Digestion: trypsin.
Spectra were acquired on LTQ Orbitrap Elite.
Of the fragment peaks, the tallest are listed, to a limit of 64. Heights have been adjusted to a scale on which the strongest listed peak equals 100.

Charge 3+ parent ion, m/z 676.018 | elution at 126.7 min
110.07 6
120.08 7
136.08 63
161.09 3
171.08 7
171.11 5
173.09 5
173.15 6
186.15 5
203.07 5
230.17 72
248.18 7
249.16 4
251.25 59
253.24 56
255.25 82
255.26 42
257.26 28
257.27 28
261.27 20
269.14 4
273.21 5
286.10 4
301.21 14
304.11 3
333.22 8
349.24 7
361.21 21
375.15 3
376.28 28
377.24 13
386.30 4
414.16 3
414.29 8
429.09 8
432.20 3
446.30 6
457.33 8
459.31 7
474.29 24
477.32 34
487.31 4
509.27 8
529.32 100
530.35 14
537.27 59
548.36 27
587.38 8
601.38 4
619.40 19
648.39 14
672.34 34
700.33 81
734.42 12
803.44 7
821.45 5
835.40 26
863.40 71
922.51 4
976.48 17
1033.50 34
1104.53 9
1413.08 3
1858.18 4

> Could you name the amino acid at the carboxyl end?
Lysine [K].

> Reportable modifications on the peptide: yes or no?
Yes: a TMT 6/10/11-plex tag on the N-terminus, carbamidomethylation on C2 and a TMT 6/10/11-plex tag on K14.

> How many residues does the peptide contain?
Number of residues: 14.

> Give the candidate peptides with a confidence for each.
  [TMT6plex]-FC[Carbamidomethyl]YYIGATSDAATK[TMT6plex] 99%

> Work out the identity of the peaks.
376.28	y1
477.32	y2
548.36	y3
619.40	y4
734.42	y5
821.45	y6
922.51	y7
377.24	b1
537.27	b2
700.33	b3
863.40	b4
976.48	b5
1033.50	b6
459.31	y2-H2O
530.35	y3-H2O
601.38	y4-H2O
803.44	y6-H2O
349.24	a1
509.27	a2
672.34	a3
835.40	a4
171.11	int. IG
173.09	int. AT
203.07	int. SD
286.10	int. TSD-H2O
304.11	int. TSD
375.15	int. ATSD
120.08	imm(F)
136.08	imm(Y)
230.17	tag ion

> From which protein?
Mesencephalic astrocyte-derived neurotrophic factor (A0A3Q2EF80), residues 70 to 83.

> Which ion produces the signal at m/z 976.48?
The annotation at m/z 976.48 is b5, which stands for the first 5 residues (FCYYI), charge 1+.

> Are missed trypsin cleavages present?
No.

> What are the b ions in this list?
b1, b2, b3, b4, b5 and b6.